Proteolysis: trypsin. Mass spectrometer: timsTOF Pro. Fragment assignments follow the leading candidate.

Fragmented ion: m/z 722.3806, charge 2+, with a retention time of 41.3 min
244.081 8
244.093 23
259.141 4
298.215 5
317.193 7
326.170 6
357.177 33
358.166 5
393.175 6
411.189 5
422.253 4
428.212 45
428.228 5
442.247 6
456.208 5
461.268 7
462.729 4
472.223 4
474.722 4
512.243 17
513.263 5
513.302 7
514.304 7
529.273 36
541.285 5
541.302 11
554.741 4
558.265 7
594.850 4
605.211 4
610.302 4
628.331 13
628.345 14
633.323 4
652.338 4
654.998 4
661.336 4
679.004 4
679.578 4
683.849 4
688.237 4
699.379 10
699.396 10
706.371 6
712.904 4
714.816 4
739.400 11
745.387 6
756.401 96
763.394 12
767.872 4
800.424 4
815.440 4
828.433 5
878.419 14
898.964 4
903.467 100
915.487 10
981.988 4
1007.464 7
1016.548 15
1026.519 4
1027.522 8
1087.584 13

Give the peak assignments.
317.193 -> y3 +AAR | 529.273 -> y5 +PD | 628.345 -> y6 +V | 699.379 -> y7 +A | 756.401 -> y8 +G | 903.467 -> y9 +F | 1016.548 -> y10 +L | 1087.584 -> y11 +A | 244.093 -> b2 +DQ | 357.177 -> b3 +L | 428.212 -> b4 +A | 541.302 -> b5 +L | 745.387 -> b7 +FG | 915.487 -> b9 +AV | 512.243 -> y5-NH3 | 411.189 -> b4-NH3 | 513.302 -> a5 | 298.215 -> internal LAL

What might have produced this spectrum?
DQLALFGAVPDAAR
Confidence in the match: 99%
Probable co-eluting peptide: EPVLEDGMLTWR/2 at m/z 723.36, with 326.170 -> b3 | 706.371 -> y5 | 763.394 -> y6 | 878.419 -> y7 | 1007.464 -> y8